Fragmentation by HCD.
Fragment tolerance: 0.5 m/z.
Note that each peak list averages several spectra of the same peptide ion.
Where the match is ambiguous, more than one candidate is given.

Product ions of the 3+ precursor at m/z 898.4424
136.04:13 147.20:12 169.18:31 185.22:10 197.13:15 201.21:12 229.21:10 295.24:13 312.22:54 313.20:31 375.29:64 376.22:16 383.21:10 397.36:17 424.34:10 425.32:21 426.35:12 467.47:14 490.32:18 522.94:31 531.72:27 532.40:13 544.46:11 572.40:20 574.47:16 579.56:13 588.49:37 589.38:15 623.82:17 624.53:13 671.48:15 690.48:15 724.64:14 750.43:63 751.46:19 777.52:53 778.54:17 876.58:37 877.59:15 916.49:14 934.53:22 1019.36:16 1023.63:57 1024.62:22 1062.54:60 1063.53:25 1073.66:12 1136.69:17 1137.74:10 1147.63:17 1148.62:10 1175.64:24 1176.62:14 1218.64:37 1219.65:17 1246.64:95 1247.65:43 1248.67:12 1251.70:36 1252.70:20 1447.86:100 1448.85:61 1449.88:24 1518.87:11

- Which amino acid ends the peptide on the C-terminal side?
  K (lysine).

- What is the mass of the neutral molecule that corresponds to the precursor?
  2692.305 Da, from (m/z − 1.00728) × 3.

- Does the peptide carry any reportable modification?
  Modifications to report: none.

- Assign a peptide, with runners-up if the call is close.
  YDREGEPSQLAPVDIFVSTVDPMK [0.99]

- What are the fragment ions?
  {"y_13": 1447.86, "b_11": 1246.64, "y_3": 375.29, "b_6": 750.43, "y_13 isotope": 1448.85, "b_9": 1062.54, "y_9": 1023.63, "y_7": 777.52, "b_11 isotope": 1247.65, "b_10^2+": 588.49, "y_8": 876.58, "a_11": 1218.64, "y_11": 1251.70, "b_9 isotope": 1063.53, "b_10": 1175.64, "b_8": 934.53, "y_9 isotope": 1024.62, "y_11 isotope": 1252.70, "y_5-NH3": 572.40, "b_6 isotope": 751.46, "y_4": 490.32, "a_10": 1147.63, "y_7 isotope": 778.54, "b_11^2+": 623.82, "y_10": 1136.69, "y_3 isotope": 376.22, "y_6": 690.48, "y_8 isotope": 877.59, "y_5": 589.38, "b_8-H2O": 916.49, "y_13^2+": 724.64, "b_10 isotope": 1176.62, "y_5^2+": 295.24, "y_1": 147.20, "y_14": 1518.87, "y_10 isotope": 1137.74, "b_7^2+": 424.34}

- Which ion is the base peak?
  The ion y_13 accounts for m/z 1447.86: the last 13 residues (PVDIFVSTVDPMK), charge 1+.